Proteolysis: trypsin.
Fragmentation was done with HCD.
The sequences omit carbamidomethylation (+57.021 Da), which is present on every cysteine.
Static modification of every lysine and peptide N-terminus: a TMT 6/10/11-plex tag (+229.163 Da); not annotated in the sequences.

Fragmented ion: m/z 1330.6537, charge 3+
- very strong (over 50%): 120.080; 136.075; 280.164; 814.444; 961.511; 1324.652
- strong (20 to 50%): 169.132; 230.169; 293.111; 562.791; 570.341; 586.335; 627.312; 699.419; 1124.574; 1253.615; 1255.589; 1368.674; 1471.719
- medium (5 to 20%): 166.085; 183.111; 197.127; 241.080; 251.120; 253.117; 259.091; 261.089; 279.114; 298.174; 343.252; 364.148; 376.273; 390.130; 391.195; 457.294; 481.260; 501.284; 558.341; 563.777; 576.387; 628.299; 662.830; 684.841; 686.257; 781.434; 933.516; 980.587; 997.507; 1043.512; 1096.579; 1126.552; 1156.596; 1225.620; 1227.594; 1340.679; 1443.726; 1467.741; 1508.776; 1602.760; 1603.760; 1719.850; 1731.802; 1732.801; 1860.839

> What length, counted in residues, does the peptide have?
Residues: 30.

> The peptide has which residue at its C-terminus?
Phenylalanine (F)

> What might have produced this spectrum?
LNEIDFYEAFMEEPVTIPDKPNSEEEIVSF, 0.99

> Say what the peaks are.
imm. F (120.080) | imm. Y (136.075) | y1 (166.085) | internal-PV-CO (169.132) | internal-PV (197.127) | tag ion (230.169) | internal-EE-H2O (241.080) | internal-FM-CO (251.120) | y2 (253.117) | internal-EE (259.091) | internal-ME (261.089) | internal-FM (279.114) | internal-PVT-H2O (280.164) | internal-YE (293.111) | internal-PVT (298.174) | b1 (343.252) | internal-YEA (364.148) | internal-MEE (390.130) | b2 (457.294) | a3 (558.341) | internal-PDK (570.341) | b3 (586.335) | internal-PNSEEE (686.257) | b4 (699.419) | internal-PDKPN (781.434) | b5 (814.444) | a6 (933.516) | b6 (961.511) | a7 (1096.579) | b7 (1124.574) | a8 (1225.620) | b8 (1253.615) | b9 (1324.652) | a10 (1443.726) | b10 (1471.719) | b11 (1602.760) | b11 M+1 (1603.760) | y13 (1719.850) | b12 (1731.802) | b12 M+1 (1732.801) | b13 (1860.839)

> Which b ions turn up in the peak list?
b1, b2, b3, b4, b5, b6, b7, b8, b9, b10, b11, b12 and b13.

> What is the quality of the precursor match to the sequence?
The expected m/z is 1330.6601, making the error -4.8 ppm.